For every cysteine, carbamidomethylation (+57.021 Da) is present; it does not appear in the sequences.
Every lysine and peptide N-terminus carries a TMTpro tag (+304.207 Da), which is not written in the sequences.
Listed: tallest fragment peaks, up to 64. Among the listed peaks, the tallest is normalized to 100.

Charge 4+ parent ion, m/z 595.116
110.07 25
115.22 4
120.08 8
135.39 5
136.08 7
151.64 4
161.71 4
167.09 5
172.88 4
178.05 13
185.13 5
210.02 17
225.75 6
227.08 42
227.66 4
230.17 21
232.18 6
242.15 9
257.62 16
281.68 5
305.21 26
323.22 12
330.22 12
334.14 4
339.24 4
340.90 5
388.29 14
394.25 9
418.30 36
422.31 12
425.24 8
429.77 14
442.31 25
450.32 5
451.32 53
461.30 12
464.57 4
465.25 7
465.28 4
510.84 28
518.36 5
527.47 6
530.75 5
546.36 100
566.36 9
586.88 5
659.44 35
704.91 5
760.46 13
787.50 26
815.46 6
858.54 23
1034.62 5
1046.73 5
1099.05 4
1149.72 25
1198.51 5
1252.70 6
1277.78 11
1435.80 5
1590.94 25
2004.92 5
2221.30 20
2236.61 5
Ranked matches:
1. LQLQALEQEHKK - 0.99
Chemical formula: C88[13C]21H184N22[15N]6O29; Matched intensity: 56%; Bond coverage: 10 of 11; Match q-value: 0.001; Protein's organism: Rattus norvegicus; Observed mass: 2376.435 Da
Peak annotations: 451.32 -> y(1) +K, 442.31 -> y(2)++ +K, 510.84 -> y(3)++ +H, 340.90 -> y(3)+++, 1149.72 -> y(4) +E, 1277.78 -> y(5) +Q, 760.46 -> y(7)++ +LE, 1590.94 -> y(8) +A, 418.30 -> b(1) +L, 546.36 -> b(2) +Q, 659.44 -> b(3) +L, 787.50 -> b(4) +Q, 858.54 -> b(5) +A, 566.36 -> y(4)-H2O++, 518.36 -> a(2), 185.13 -> internal AL, 242.15 -> internal QL, 110.07 -> H immonium, 305.21 -> tag ion

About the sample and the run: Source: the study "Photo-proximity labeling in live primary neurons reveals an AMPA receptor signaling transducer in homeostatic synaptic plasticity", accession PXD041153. Sampled organism(s): Rattus norvegicus. For digestion, trypsin was used. Data acquired on Orbitrap Exploris 480. Peaks come from MaxQuant's processed lists, in which most multiply charged fragments are given as 1+.